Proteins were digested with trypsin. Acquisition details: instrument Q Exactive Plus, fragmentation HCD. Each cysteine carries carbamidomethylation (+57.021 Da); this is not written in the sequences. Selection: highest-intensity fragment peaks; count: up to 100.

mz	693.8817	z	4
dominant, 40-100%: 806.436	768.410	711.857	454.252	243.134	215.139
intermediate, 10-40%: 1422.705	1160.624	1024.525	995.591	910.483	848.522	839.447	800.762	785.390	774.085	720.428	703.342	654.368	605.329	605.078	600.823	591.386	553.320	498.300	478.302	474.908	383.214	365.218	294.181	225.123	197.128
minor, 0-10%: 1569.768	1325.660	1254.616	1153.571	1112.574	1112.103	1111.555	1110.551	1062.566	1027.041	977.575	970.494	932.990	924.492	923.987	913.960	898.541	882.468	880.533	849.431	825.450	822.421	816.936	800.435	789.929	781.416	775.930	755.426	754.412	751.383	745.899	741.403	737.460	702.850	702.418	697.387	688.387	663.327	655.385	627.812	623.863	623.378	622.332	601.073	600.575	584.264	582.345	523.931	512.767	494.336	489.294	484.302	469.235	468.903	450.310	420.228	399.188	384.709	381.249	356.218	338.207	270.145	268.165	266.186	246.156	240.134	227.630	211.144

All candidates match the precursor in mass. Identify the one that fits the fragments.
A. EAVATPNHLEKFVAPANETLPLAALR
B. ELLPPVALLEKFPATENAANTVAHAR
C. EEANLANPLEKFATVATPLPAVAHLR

Answer: B (ELLPPVALLEKFPATENAANTVAHAR).

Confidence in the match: 99%
Ions assigned: 246.156 y2; 383.214 y3; 454.252 y4; 227.630 y4²⁺; 553.320 y5; 654.368 y6; 768.410 y7; 384.709 y7²⁺; 839.447 y8; 420.228 y8²⁺; 910.483 y9; 1024.525 y10; 512.767 y10²⁺; 1153.571 y11; 1254.616 y12; 627.812 y12²⁺; 1325.660 y13; 663.327 y13²⁺; 1422.705 y14; 711.857 y14²⁺; 474.908 y14³⁺; 1569.768 y15; 785.390 y15²⁺; 523.931 y15³⁺; 849.431 y16²⁺; 913.960 y17²⁺; 970.494 y18²⁺; 1027.041 y19²⁺; 1062.566 y20²⁺; 1112.103 y21²⁺; 1160.624 y22²⁺; 774.085 y22³⁺; 806.436 y23³⁺; 605.078 y23⁴⁺; 243.134 b2; 356.218 b3; 720.428 b7; 751.383 y7-NH3; 822.421 y8-NH3; 702.850 y14-H2O²⁺; 703.342 y14-NH3²⁺; 225.123 b2-H2O; 338.207 b3-H2O; 702.418 b7-H2O; 215.139 a2; 197.128 internal-PV; 211.144 internal-LP; 268.165 internal-PVA; 270.145 internal-PAT; 294.181 internal-PPV; 365.218 internal-PPVA; 381.249 internal-PVAL; 399.188 internal-PATE; 478.302 internal-PPVAL; 494.336 internal-PVALL; 584.264 internal-PATENA; 591.386 internal-PPVALL; 623.378 internal-PVALLE; 605.329 y23⁴⁺+i